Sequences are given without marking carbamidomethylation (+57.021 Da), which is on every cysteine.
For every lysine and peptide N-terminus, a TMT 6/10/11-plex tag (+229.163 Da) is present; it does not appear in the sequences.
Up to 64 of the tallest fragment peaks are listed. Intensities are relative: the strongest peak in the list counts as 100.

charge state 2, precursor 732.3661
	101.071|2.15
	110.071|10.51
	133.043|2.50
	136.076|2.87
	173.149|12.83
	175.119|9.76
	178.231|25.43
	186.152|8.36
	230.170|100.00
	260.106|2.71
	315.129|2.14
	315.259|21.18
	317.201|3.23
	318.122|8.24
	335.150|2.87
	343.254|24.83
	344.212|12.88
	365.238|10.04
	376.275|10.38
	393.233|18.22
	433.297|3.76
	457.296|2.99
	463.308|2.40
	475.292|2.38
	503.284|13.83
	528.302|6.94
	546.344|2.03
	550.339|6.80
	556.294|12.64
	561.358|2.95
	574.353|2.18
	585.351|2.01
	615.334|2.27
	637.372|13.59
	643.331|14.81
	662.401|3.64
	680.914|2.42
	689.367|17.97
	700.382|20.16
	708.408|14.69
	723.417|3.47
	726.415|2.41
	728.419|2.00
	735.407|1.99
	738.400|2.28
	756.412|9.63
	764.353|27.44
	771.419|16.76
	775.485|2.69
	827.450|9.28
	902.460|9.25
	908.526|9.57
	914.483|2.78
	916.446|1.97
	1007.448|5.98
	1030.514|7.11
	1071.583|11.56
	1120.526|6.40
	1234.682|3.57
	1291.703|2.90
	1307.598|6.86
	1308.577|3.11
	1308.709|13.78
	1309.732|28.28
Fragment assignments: y1 +R (175.12), y2 +C (335.15), y6 (764.35), y8 +QD (1007.45), y9 +L (1120.53), b1 +N (344.21), b2 +L (457.30), b3 +Q (585.35), b4 +D (700.38), b5 +A (771.42), b6 +M (902.46), b7 +Q (1030.51), y2-NH3 (318.12), QDA internal (315.13), Q immonium (101.07), C(cam) immonium (133.04), tag ion (230.17)
Rank 1: NLQDAMQVCR (0.99)
Modifications: only the fixed ones
Chemical formula: C56[13C]4H103N18[15N]O19S2
Matched intensity: 38%
Protein match: T-complex protein 1 subunit gamma (Cct3, Q6P502)
Residues: 390-399
Species: Rattus norvegicus
Residues whose order the peaks leave open: none
Likely co-fragmented peptide: YYSIASSSK/2 at m/z 732.41, with y1 (376.28), y2 (463.31), y3 (550.34), b2 (556.29), y4 (637.37), b3 (643.33), y5 (708.41), b4 (756.41), b5 (827.45), y7 (908.53), b6 (914.48), y8 (1071.58)

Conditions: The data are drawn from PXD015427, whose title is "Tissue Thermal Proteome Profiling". Sample origin: Rattus norvegicus. The protease used was trypsin. Data were collected with HCD fragmentation on Q Exactive.